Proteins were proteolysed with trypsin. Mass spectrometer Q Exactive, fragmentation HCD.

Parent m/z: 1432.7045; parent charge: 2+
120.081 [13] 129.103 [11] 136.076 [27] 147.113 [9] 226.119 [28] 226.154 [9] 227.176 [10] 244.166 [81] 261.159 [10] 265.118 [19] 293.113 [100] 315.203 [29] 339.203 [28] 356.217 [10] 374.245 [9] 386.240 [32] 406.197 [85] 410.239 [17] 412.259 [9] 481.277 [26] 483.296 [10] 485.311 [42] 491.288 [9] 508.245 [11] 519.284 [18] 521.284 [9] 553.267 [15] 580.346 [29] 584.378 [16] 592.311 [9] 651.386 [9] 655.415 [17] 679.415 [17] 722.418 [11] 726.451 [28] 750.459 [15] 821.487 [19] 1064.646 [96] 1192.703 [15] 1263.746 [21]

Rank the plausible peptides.
YELLFMDDDDSSGLAQPQIAAVVAAPK
Chance of being right: 0.99
Also possible: none

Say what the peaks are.
120.081 → imm. F
129.103 → y1-H2O
136.076 → imm. Y
147.113 → y1
226.119 → internal-QP
226.154 → y2-H2O
227.176 → internal-LL
244.166 → y2
261.159 → internal-LF
265.118 → a2
293.113 → b2
315.203 → y3
339.203 → internal-PQI
356.217 → internal-ELL
374.245 → internal-LLF
386.240 → y4
406.197 → b3
410.239 → internal-LAQP
481.277 → internal-PQIAA
485.311 → y5
491.288 → a4
519.284 → b4
580.346 → internal-PQIAAV
584.378 → y6
655.415 → y7
726.451 → y8
1064.646 → y11
1192.703 → y12
1263.746 → y13

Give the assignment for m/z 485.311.
m/z 485.311: y5, the last 5 residues (VAAPK), charge 1+.

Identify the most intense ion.
The ion observed at m/z 293.113 is b2. It represents the first 2 residues (YE), charge 1+.

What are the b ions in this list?
b2, b3 and b4.